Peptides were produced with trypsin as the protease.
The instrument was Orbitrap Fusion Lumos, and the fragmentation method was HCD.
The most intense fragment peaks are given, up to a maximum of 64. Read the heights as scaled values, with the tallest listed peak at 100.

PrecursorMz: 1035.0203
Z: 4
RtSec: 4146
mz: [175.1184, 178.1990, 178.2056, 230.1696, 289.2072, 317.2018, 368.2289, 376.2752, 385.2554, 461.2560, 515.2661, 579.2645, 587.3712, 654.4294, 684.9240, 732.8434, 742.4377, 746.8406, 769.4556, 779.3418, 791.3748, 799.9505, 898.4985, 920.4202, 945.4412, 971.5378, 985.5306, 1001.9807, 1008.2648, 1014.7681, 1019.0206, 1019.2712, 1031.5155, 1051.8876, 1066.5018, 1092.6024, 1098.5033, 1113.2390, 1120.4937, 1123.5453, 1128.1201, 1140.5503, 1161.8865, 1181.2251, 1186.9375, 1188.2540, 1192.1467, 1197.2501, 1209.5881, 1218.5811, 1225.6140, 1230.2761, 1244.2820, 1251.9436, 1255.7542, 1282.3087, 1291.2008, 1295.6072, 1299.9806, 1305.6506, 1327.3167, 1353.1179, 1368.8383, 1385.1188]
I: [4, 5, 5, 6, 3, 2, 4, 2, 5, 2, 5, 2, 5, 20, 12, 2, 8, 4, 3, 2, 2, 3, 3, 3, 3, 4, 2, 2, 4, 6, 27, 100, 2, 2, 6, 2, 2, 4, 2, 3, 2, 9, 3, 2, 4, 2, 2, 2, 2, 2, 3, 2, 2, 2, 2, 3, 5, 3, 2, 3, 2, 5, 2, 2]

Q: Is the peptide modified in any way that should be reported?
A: Yes, modified as follows: a TMT 6/10/11-plex tag on the N-terminus, oxidation on M2 and a TMT 6/10/11-plex tag on K24.

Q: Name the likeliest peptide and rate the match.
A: (+229.16)-SM(+15.99)DFEEAERSEPTQALELTEDDIK(+229.16)EDGIVPLR
Probability: 99%
Other contenders: none in contention

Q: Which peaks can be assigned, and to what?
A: y1+ (175.1184), cleaved tag (230.1696), a1+ (289.2072), b1+ (317.2018), y3-NH3+ (368.2289), y3+ (385.2554), b3-CH4SO+ (515.2661), b3+ (579.2645), y6+ (654.4294), y10++ (684.9240), y11++ (742.4377), y7+ (769.4556), b5-CH4SO+ (791.3748), y12++ (799.9505), y8+ (898.4985), b6-CH4SO+ (920.4202), y15++ (971.5378), precursor-CH4SO++++ (1019.0206), precursor-CH4SO++++ isotope (1019.2712), y26+++ (1051.8876), y17++ (1092.6024), b17++ (1098.5033), b8-CH4SO+ (1120.4937), b25+++ (1123.5453), y18++ (1128.1201), b26+++ (1161.8865), y29+++ (1186.9375), y19++ (1192.1467), b28+++ (1218.5811), y9+ (1255.7542), y21++ (1291.2008), y10+ (1368.8383), b22++ (1385.1188)

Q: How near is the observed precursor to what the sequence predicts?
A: The error is +0.2 ppm, given a calculated m/z of 1035.0201.

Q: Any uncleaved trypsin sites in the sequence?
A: 2: after R9 and K24.

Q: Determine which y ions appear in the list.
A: y1, y3, y6, y7, y8, y9, y10, y11, y12, y15, y17, y18, y19, y21, y26 and y29.

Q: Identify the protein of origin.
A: Thioredoxin-like protein 1 (Txnl1, Q8CDN6), residues 203 to 234.